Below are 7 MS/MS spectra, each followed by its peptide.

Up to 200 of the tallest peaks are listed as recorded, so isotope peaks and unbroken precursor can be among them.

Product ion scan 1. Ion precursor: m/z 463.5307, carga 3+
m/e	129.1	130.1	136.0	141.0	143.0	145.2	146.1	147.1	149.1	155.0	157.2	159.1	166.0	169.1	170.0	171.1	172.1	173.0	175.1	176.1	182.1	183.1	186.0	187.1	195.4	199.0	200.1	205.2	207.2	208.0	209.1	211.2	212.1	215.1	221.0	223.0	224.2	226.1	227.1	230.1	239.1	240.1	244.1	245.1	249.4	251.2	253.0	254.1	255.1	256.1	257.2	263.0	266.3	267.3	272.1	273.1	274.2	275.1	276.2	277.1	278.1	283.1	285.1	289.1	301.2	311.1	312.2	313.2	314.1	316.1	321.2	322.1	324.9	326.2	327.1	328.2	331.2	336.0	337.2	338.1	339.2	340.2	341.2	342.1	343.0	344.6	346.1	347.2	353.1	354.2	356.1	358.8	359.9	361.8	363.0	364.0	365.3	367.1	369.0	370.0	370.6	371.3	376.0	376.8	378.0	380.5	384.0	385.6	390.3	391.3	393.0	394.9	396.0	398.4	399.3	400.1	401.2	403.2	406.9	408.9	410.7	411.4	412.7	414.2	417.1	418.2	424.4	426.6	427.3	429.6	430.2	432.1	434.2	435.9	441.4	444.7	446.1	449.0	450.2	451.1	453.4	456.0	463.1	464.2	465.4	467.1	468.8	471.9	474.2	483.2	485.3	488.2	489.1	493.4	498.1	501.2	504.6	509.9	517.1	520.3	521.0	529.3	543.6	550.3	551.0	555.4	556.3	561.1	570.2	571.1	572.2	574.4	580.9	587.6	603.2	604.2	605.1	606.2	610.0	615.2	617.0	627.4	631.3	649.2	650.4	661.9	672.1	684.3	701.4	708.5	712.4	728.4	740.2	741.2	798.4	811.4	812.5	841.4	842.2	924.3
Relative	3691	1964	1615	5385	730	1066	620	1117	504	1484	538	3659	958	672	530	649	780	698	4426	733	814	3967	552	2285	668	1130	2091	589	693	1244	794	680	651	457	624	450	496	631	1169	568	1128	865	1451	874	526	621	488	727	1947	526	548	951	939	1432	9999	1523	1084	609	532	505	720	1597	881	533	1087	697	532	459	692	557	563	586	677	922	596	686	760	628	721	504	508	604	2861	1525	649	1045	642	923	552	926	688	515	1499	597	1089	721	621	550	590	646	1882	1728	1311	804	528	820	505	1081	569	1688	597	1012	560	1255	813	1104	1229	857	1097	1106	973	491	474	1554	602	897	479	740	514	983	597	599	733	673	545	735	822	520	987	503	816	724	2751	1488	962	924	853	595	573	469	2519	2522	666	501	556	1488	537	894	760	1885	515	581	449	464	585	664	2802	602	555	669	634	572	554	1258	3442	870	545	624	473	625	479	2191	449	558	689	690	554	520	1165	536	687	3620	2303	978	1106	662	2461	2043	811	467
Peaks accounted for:
159.1  a2
175.1  y1
255.1  y2-17
272.1  y2
370.6  y6^2
401.2  y3
488.2  y4
489.1  y4 iso1
603.2  y5
604.2  y5 iso1
649.2  b6
740.2  y6
741.2  y6 iso1
841.4  y7
ID: GEVDM[+15.9949]THDSEPR
Assignment confidence: 99%
Modified residues: oxidation on M5; Explained intensity: 17%; Species: Mus musculus

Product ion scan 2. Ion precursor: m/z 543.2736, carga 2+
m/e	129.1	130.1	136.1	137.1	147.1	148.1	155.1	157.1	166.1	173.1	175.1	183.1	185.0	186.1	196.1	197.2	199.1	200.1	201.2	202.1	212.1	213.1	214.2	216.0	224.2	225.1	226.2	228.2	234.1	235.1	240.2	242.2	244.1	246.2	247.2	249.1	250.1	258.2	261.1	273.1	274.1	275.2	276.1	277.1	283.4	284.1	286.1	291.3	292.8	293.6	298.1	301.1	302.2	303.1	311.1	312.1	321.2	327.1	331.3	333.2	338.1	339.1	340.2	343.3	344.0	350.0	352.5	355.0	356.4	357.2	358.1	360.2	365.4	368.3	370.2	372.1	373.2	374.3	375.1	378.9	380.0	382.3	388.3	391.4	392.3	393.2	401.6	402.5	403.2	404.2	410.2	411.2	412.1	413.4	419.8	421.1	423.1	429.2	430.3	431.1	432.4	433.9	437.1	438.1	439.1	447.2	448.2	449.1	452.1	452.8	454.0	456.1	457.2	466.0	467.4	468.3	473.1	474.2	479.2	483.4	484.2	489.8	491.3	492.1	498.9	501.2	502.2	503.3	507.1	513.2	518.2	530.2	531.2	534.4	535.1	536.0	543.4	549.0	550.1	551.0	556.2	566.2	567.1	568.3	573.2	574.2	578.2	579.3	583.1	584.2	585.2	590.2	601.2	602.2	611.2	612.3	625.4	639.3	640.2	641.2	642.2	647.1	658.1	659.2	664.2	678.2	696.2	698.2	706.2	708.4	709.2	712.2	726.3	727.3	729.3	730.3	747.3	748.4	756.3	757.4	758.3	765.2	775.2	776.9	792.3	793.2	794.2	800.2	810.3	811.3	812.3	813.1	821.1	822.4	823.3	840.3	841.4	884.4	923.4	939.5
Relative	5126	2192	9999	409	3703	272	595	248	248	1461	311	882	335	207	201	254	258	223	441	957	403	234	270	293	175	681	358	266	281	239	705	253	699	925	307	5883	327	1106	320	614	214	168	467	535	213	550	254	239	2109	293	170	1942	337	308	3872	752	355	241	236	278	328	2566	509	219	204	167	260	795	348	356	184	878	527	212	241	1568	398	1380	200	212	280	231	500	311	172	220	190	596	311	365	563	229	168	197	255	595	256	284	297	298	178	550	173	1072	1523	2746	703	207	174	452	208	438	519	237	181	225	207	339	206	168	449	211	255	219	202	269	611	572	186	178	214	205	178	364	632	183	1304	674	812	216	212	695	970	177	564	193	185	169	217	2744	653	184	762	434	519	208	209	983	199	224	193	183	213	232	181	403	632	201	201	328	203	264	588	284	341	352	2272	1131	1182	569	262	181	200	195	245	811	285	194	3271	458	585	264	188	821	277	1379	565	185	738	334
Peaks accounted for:
129.1  y1-18
136.1  imm. Y
147.1  y1
155.1  a2
183.1  b2
212.1  a3
246.2  y2
292.8  y5^2
311.1  a4
321.2  b4-18
339.1  b4
360.2  y3
374.3  y6^2
447.2  y4
448.2  y4 iso1
484.2  b5-18
502.2  b5
584.2  y5
585.2  y5 iso1
639.3  b6
640.2  b6 iso1
726.3  b7
727.3  b7 iso1
747.3  y6
748.4  y6 iso1
822.4  b8-18
840.3  b8
841.4  b8 iso1
939.5  b9
ID: [-17.0265]-QAGVYHSNVK
Assignment confidence: 99%
Modified residues: ammonia loss on the N-terminus; Explained intensity: 40%; Species: Mus musculus

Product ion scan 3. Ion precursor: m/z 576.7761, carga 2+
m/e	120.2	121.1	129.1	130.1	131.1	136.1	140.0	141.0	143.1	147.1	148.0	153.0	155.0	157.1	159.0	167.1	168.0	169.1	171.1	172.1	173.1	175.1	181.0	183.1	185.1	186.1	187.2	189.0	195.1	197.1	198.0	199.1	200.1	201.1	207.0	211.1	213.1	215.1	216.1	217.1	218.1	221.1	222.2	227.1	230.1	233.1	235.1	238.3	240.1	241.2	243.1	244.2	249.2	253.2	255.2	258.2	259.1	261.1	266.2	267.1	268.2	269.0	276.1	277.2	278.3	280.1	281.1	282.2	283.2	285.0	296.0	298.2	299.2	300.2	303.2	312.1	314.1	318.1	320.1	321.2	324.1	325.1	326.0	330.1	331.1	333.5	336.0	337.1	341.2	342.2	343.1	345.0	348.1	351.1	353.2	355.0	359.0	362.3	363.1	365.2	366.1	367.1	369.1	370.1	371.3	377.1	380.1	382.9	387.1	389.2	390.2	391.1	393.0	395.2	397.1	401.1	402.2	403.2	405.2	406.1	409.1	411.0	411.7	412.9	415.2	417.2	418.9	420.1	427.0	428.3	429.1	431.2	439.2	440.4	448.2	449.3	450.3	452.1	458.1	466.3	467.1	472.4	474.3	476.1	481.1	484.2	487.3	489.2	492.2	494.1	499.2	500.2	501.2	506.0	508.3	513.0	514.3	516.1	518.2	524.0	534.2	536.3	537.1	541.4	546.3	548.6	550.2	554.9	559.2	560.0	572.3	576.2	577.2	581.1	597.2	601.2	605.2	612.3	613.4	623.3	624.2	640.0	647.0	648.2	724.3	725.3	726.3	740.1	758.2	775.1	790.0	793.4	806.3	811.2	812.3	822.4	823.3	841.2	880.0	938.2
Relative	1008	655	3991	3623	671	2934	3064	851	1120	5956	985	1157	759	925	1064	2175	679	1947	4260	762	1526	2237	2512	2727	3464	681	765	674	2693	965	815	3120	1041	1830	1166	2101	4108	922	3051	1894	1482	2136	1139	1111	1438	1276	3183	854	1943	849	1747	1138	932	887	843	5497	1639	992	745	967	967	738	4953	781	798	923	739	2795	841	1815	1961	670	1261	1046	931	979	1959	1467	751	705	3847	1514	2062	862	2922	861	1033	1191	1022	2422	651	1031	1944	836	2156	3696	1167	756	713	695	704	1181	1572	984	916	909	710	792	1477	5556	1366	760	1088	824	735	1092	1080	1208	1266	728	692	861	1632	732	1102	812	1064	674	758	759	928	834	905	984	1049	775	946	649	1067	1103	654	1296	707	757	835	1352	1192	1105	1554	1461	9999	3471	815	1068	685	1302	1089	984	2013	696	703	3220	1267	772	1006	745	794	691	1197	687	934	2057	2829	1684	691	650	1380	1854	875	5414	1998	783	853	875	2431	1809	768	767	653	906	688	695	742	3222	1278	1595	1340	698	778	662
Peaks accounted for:
129.1  y1-18
147.1  y1
185.1  a2
195.1  b2-18
213.1  b2
276.1  y2
314.1  a3
324.1  b3-18
389.2  y3
390.2  y3 iso1
401.1  a4
429.1  b4
536.3  y4
537.1  y4 iso1
623.3  y5
624.2  y5 iso1
724.3  y6
793.4  y7-18
811.2  y7
812.3  y7 iso1
ID: [-17.0265]-QTESTSFLEK
Assignment confidence: 99%
Modified residues: ammonia loss on the N-terminus; Explained intensity: 20%; Species: Mus musculus

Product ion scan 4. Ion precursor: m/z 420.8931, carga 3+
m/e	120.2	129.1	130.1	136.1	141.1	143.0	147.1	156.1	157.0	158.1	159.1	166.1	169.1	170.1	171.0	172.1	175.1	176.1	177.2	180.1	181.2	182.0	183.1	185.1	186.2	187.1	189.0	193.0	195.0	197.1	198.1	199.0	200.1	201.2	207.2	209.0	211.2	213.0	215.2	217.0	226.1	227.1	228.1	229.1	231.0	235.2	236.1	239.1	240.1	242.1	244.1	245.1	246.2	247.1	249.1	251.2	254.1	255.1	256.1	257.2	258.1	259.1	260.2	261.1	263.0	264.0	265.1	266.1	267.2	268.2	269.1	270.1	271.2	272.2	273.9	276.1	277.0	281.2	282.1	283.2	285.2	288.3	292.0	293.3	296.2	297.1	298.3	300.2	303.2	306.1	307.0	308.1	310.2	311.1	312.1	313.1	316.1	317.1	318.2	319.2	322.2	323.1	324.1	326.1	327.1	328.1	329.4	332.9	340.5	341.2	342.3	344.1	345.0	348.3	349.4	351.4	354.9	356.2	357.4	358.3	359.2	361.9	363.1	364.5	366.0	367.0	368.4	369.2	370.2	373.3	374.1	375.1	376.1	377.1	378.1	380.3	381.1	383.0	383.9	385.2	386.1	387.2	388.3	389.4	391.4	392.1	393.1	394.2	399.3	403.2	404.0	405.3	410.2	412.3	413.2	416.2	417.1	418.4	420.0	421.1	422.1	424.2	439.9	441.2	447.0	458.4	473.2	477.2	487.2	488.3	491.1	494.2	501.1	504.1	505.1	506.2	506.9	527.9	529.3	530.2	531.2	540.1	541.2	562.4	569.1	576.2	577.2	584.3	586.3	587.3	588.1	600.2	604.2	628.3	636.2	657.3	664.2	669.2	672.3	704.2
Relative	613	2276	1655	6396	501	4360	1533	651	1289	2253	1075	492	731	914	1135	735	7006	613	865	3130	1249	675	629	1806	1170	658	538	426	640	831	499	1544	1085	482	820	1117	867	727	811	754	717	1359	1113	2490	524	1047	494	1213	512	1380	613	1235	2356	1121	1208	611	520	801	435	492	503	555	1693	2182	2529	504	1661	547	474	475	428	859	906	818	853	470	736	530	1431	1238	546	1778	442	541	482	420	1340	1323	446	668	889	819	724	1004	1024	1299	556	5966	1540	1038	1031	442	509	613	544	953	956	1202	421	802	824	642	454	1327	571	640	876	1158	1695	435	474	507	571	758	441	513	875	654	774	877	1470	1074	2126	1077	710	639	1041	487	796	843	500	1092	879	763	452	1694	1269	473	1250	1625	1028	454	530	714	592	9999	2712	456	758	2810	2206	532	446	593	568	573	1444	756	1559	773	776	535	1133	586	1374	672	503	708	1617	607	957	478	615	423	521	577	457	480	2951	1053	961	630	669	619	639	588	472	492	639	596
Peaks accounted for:
175.1  y1
246.2  y2
261.1  b2
317.1  y3
376.1  b3
416.2  y4
417.1  y4 iso1
505.1  b4
529.3  y5
530.2  y5 iso1
586.3  y6
587.3  y6 iso1
ID: LM[+15.9949]DEVAGIVAAR
Assignment confidence: 99%
Modified residues: oxidation on M2; Explained intensity: 19%; Species: Mus musculus

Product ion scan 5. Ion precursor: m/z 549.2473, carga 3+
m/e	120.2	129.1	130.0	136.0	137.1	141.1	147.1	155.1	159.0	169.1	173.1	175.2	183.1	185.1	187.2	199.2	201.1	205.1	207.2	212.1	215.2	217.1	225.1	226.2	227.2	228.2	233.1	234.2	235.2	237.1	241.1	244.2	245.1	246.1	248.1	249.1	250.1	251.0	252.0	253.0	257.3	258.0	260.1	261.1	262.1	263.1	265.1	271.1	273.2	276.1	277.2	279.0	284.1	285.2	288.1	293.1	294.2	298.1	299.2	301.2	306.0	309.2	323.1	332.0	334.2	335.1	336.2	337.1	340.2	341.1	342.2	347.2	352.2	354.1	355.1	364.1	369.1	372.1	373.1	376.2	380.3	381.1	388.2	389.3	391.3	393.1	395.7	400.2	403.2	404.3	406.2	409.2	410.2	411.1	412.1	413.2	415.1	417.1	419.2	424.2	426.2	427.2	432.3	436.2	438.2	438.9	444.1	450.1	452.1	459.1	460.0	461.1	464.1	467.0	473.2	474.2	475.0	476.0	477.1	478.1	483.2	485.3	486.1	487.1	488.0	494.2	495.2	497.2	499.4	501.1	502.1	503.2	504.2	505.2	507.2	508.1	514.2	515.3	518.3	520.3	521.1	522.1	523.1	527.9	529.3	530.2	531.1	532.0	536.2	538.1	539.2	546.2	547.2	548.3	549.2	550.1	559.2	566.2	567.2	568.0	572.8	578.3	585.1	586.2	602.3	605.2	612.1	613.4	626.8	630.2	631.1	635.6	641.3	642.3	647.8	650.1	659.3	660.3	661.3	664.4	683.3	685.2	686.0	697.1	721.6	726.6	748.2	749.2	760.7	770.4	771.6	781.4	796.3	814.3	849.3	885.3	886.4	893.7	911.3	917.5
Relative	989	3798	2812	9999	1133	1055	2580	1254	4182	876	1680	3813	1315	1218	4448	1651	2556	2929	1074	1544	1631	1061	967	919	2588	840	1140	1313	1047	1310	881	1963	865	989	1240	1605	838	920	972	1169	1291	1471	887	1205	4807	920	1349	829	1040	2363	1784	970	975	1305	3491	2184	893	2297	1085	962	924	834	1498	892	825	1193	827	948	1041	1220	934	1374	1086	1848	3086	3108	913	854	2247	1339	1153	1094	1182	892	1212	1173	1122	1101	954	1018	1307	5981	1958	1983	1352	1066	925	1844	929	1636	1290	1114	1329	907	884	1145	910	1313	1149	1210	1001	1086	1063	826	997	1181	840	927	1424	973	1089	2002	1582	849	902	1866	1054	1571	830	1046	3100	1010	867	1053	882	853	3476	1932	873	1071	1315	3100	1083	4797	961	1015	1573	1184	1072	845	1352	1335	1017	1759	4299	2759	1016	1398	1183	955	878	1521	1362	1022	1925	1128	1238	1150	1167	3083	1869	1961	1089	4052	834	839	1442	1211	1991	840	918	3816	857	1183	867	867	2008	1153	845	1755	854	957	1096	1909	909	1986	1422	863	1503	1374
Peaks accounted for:
129.1  y1-18
136.0  imm. Y
147.1  y1
205.1  b2
248.1  a3
262.1  y2
276.1  b3
355.1  b4-18
409.2  y3
410.2  y3 iso1
502.1  b5
503.2  b5 iso1
522.1  y4
523.1  y4 iso1
630.2  b7
685.2  y5
814.3  y6 or b9-18
ID: M[+15.9949]GAPEAGMAEYLFDK
Assignment confidence: 98%
Modified residues: oxidation on M1; Explained intensity: 18%; Species: Mus musculus

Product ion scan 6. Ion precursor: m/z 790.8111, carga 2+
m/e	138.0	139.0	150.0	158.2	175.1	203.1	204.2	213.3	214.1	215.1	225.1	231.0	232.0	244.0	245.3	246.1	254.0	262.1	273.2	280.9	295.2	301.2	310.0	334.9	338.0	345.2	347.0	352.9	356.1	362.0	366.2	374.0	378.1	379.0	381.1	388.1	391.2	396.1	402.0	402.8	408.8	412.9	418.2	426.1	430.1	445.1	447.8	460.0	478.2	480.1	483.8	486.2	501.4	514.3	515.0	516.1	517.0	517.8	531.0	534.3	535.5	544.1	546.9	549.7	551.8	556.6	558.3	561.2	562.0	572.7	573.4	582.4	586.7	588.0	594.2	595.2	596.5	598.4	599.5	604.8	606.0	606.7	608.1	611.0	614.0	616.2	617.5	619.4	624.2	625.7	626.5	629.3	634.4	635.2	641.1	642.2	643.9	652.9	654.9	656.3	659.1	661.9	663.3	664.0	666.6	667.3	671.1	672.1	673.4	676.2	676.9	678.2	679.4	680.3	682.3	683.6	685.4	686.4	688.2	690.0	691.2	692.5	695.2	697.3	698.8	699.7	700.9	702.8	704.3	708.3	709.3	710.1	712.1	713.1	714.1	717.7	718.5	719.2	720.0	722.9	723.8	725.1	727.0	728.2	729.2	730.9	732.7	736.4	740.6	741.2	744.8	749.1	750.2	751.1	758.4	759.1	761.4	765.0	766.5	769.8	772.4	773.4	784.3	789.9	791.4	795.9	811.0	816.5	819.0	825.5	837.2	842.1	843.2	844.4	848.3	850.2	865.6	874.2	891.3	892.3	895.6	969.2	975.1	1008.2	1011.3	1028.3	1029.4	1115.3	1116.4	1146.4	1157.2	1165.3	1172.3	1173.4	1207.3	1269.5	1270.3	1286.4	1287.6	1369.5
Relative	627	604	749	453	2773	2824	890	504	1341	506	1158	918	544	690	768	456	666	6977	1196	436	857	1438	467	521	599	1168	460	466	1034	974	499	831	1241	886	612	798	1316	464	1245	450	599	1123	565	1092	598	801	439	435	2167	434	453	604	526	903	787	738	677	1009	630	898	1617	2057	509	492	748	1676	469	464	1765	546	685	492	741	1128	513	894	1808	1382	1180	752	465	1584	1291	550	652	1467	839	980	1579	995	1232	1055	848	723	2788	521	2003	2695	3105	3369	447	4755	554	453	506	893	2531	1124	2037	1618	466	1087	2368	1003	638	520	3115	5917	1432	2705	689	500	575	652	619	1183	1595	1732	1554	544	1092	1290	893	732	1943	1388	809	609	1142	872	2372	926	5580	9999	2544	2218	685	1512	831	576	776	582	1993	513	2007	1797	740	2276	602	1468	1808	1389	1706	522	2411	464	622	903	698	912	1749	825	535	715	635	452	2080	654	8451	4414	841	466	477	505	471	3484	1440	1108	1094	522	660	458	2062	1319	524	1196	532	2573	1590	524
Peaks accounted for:
175.1  y1
244.0  y2-18
262.1  y2
381.1  a3
391.2  y3
478.2  y4
624.2  y5-17
641.1  y5
642.2  y5 iso1
643.9  y11^2
690.0  b6
691.2  b6 iso1
728.2  y6
729.2  y6 iso1
874.2  y7-17
891.3  y7
892.3  y7 iso1
1011.3  y8-17
1028.3  y8
1029.4  y8 iso1
1115.3  y9
1172.3  y10 or b10-18
1286.4  y11
1287.6  y11 iso1
ID: M[+15.9949]M[+15.9949]NGSHYSYSESR
Assignment confidence: 99%
Modified residues: oxidation on M1 and oxidation on M2; Explained intensity: 25%; Species: Mus musculus

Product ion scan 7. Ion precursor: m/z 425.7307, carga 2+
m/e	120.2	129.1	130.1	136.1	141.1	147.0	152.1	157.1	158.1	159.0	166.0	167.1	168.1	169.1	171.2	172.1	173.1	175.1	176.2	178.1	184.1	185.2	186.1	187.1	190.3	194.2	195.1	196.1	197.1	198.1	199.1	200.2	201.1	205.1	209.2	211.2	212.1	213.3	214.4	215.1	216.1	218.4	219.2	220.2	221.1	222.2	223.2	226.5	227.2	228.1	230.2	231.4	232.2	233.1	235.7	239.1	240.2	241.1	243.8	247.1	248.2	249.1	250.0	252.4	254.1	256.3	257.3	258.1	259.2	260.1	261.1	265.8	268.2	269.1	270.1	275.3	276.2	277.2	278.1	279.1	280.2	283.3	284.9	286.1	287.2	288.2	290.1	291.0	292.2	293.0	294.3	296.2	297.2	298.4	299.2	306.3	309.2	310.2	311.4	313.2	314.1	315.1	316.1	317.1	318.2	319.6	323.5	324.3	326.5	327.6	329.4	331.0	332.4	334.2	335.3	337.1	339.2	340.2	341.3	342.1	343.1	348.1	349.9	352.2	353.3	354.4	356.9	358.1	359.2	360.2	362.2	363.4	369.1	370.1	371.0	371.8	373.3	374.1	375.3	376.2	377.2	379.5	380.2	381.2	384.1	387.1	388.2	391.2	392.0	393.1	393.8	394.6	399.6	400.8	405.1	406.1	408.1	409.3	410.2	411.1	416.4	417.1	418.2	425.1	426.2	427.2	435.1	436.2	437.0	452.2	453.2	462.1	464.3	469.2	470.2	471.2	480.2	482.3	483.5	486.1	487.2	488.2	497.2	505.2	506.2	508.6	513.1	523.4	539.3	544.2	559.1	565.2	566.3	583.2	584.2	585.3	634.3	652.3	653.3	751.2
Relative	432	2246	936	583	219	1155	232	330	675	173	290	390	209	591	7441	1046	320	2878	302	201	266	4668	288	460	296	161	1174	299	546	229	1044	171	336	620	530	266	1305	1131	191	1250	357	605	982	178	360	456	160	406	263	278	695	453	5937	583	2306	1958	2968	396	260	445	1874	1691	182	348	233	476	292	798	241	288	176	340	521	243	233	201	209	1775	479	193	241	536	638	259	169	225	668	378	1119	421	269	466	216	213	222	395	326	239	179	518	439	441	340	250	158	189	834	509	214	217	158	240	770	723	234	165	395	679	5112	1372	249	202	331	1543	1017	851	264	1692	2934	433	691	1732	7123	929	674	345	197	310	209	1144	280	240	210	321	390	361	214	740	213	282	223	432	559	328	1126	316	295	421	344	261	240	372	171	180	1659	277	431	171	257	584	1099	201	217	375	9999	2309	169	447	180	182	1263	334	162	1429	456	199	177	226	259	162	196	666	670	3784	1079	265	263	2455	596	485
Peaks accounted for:
169.1  b2
175.1  y1
215.1  y2-17
232.2  y2
235.7  y4^2
240.2  a3
292.2  y5^2
352.2  y3-17
369.1  y3
370.1  y3 iso1
381.2  b4
453.2  y4-17
470.2  y4
471.2  y4 iso1
482.3  b5
483.5  b5 iso1
583.2  y5
584.2  y5 iso1
ID: [-17.0265]-QGVLTHGR
Assignment confidence: 99%
Modified residues: ammonia loss on the N-terminus; Explained intensity: 30%; Species: Mus musculus

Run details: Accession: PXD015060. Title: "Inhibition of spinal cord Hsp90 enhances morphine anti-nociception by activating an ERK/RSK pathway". The sample was taken from Mus musculus. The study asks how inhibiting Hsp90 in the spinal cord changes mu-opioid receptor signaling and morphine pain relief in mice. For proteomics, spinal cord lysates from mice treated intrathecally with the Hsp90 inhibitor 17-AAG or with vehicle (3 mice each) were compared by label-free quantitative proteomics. The mass spectrometer was Orbitrap Fusion Lumos. Fragment tolerance: 0.5 m/z.